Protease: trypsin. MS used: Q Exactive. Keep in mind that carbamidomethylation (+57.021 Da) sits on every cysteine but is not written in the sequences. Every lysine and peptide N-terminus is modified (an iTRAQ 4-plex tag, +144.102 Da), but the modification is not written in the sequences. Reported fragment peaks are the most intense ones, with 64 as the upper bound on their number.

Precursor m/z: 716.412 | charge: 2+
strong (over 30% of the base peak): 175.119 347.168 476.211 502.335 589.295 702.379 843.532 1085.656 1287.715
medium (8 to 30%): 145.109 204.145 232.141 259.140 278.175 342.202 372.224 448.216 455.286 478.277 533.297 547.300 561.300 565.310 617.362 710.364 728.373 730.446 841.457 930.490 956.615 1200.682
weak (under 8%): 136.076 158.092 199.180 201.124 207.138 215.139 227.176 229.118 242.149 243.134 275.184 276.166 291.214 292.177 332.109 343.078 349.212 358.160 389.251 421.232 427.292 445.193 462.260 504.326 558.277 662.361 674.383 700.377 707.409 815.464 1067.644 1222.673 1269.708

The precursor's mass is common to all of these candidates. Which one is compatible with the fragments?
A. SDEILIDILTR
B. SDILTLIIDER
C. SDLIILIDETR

A
Matched ions (b and y): 17 for A, 6 for B and 6 for C.

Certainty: 99%
Peak identities: 502.34 -> y4+, 476.21 -> b3+, 589.30 -> b4+, 347.17 -> b2+, 843.53 -> y7+, 175.12 -> y1+, 702.38 -> b5+, 1085.66 -> y9+, 930.49 -> b7+, 956.62 -> y8+, 730.45 -> y6+, 1200.68 -> y10+, 617.36 -> y5+, 145.11 -> tag ion, 448.22 -> a3+, 342.20 -> LID internal, 259.14 -> y2-NH3+, 232.14 -> b1+, 561.30 -> a4+, 204.15 -> a1+, 455.29 -> ILID internal, 372.22 -> y3-NH3+, 389.25 -> y3+, 815.46 -> b6+, 158.09 -> y1-NH3+, 227.18 -> IL internal, 229.12 -> ID internal, 276.17 -> y2+, 707.41 -> prec-H2O++, 243.13 -> EI internal, 215.14 -> LT internal, 1067.64 -> y9-H2O+, 201.12 -> ID-CO internal, 199.18 -> IL-CO internal, 358.16 -> DEI internal, 674.38 -> a5+